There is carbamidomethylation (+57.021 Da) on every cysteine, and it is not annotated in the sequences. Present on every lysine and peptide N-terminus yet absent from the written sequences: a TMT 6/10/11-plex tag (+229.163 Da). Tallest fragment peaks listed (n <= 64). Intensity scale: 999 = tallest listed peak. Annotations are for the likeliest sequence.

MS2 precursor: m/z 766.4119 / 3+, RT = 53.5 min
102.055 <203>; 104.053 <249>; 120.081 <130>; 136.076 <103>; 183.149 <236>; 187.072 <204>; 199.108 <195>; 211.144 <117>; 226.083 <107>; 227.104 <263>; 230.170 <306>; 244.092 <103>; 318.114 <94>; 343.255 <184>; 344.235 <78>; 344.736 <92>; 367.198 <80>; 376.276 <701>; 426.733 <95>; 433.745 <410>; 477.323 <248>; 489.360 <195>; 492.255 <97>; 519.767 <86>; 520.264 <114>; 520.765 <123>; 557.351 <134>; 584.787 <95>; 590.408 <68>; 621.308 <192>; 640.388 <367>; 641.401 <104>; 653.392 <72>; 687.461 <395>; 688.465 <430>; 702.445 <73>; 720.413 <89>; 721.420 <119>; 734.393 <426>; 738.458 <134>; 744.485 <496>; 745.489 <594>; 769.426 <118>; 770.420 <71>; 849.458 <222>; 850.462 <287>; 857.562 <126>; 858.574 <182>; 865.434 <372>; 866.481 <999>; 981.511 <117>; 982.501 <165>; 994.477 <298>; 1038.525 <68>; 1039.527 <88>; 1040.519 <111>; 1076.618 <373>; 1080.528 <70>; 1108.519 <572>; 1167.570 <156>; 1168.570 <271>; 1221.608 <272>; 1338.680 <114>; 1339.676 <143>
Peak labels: 102.055 = imm E, 104.053 = imm M, 120.081 = imm F, 136.076 = imm Y, 183.149 = int(LP-CO), 199.108 = int(PE-CO), 211.144 = int(LP), 226.083 = int(EN-H2O), 227.104 = int(PE), 230.170 = tag ion, 244.092 = int(EN), 376.276 = y1, 433.745 = y5^2+, 477.323 = y2, 621.308 = b3, 640.388 = y3, 734.393 = b4, 769.426 = y4, 849.458 = y5-NH3, 865.434 = b5, 866.481 = y5, 994.477 = b6, 1076.618 = y7, 1080.528 = a7, 1108.519 = b7, 1221.608 = b8
Match: FEDLMENLPLPEYTK
Confidence: 0.99
Chemical formula: C100[13C]8H167N19[15N]2O31S
Theoretical neutral mass: 2296.2067 Da
Share of listed intensity explained: 55%
From protein: Lysine-specific demethylase (Kdm3b, A0A8I5ZXX2)
Position in protein: 1503-1517
Species: Rattus norvegicus
Observed mass: 2296.214 Da
Residues whose order the peaks leave open: F1-D3, P9-L10

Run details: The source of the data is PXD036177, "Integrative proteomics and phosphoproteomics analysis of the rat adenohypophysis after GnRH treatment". Sample source (organism): Rattus norvegicus. Experimental condition: material: adenohypophysis; multiplexed conditions: negative control and GnRH (gonadorelin) treated. The protease here was trypsin. Acquisition details: instrument Q Exactive HF, fragmentation HCD.